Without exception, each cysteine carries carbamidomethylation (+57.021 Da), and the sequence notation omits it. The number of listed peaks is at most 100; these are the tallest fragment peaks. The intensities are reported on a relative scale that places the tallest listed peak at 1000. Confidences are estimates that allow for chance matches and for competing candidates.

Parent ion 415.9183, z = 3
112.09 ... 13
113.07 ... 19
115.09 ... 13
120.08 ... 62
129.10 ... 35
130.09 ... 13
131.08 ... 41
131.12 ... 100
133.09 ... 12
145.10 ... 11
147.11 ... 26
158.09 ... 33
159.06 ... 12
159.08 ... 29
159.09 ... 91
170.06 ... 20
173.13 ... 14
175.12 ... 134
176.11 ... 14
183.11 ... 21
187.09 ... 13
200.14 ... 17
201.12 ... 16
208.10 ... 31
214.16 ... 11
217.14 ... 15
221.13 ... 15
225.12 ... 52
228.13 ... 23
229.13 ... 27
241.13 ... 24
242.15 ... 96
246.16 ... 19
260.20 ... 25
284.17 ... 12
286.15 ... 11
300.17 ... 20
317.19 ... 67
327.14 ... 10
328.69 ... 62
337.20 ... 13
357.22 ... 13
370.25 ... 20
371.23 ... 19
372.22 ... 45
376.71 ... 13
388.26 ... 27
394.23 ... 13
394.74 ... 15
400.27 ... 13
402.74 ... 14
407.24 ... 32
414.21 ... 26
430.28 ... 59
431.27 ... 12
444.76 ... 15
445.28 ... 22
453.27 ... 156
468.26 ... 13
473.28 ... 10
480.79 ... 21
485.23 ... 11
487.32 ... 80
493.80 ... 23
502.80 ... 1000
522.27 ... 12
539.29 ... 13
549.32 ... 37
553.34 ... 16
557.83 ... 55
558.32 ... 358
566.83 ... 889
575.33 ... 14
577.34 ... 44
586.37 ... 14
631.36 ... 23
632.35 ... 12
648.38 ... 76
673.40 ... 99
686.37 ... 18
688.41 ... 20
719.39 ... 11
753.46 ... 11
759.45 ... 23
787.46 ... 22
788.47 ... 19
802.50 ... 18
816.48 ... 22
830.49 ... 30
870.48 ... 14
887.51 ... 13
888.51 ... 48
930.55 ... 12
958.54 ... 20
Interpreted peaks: 502.80 y9++, 566.83 y10++, 558.32 y10-NH3++, 453.27 y8++, 175.12 y1, 242.15 b2, 648.38 y6, 317.19 y3, 120.08 imm. F, 430.28 y4, 557.83 y10-H2O++, 225.12 b2-NH3, 888.51 y8-NH3, 577.34 y5, 158.09 y1-NH3, 229.13 y2-NH3, 493.80 y9-H2O++, 228.13 internal QV, 787.46 y7-NH3, 816.48 b7, 183.11 internal VT-H2O, 300.17 y3-NH3, 246.16 y2, 200.14 internal QV-CO, 201.12 internal VT, 444.76 y8-NH3++, 402.74 y7++, 173.13 internal VT-CO, 357.22 internal VTR, 112.09 imm. R-NH3, 394.23 y7-NH3++, 214.16 a2
Interpretation: IQVTRAFIAAR - 99%
Mods: none
Theoretical neutral mass: 1244.7353 Da
Precursor error: -1.8 ppm
Intensity explained: 70%
Neutral mass: 1244.733 Da

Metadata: Organism(s): Homo sapiens. Proteolysis: trypsin. Method used for fragmentation: HCD.